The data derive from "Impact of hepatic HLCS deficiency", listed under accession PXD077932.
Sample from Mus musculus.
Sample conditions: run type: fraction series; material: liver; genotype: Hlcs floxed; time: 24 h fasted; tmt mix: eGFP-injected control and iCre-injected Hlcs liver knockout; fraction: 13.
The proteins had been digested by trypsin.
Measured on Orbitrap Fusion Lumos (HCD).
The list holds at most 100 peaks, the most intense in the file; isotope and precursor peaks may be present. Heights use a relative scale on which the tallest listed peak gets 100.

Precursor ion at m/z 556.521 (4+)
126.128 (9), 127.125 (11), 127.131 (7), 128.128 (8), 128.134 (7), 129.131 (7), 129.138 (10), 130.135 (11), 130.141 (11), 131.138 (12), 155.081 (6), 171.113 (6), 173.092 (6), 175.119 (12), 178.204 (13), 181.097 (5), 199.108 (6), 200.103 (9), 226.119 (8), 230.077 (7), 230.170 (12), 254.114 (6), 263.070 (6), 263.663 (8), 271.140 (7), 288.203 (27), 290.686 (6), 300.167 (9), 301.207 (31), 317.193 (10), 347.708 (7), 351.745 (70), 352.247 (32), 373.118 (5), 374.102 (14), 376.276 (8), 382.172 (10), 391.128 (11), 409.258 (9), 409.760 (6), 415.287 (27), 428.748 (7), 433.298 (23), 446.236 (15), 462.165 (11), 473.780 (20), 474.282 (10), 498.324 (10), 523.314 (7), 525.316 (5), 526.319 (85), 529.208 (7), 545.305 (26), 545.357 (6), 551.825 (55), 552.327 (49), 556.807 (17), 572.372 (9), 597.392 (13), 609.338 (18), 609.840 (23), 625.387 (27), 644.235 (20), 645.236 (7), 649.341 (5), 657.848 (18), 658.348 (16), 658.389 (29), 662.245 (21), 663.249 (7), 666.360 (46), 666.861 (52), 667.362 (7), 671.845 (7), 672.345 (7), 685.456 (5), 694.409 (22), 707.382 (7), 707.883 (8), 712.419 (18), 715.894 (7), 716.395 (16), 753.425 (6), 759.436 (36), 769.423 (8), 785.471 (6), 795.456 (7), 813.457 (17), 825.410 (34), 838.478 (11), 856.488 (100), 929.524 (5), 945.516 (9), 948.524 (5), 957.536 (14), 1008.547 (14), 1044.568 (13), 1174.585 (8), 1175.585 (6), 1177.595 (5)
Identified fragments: 376.276 is y1 | 433.298 is y2 | 351.745 is y4²⁺ | 409.258 is y5²⁺ | 473.780 is y6²⁺ | 523.314 is y7²⁺ | 551.825 is y8²⁺ | 609.338 is y9²⁺ | 666.360 is y10²⁺ | 715.894 is y11²⁺ | 662.245 is b6 | 415.287 is y2-H2O | 572.372 is y3-NH3 | 685.456 is y4-NH3 | 929.524 is y6-NH3 | 657.848 is y10-NH3²⁺ | 707.382 is y11-NH3²⁺ | 254.114 is b3-H2O | 382.172 is b4-H2O | 529.208 is b5-H2O | 644.235 is b6-H2O | 173.092 is a2 | 271.140 is internal AAQ | 391.128 is internal QM(ox)D | 462.165 is internal AQM(ox)D | 230.170 is tag ion | 126.128 is reporter | 127.125 is reporter | 127.131 is reporter | 128.128 is reporter | 128.134 is reporter | 129.131 is reporter | 129.138 is reporter | 130.135 is reporter | 130.141 is reporter | 131.138 is reporter | 352.247 is y4²⁺ iso1 | 409.760 is y5²⁺ iso1 | 474.282 is y6²⁺ iso1 | 552.327 is y8²⁺ iso1 | 609.840 is y9²⁺ iso1 | 645.236 is b6-H2O iso1 | 658.348 is y10-NH3²⁺ iso1 | 663.249 is b6 iso1 | 666.861 is y10²⁺ iso1 | 667.362 is y10²⁺ iso2 | 707.883 is y11-NH3²⁺ iso1
Sequence: EAAQM(ox)DMVNDGVEDLRGK(tmt) (confident, 99%)
Molecular formula: C87[13C]4H152N25[15N]O34S2; Calculated mass: 2222.0510 Da; Cleavages seen: 11 of 17; Organism: Mus musculus; Precursor neutral mass: 2222.055 Da; Order not shown by the fragments: E1-D6, L15-R16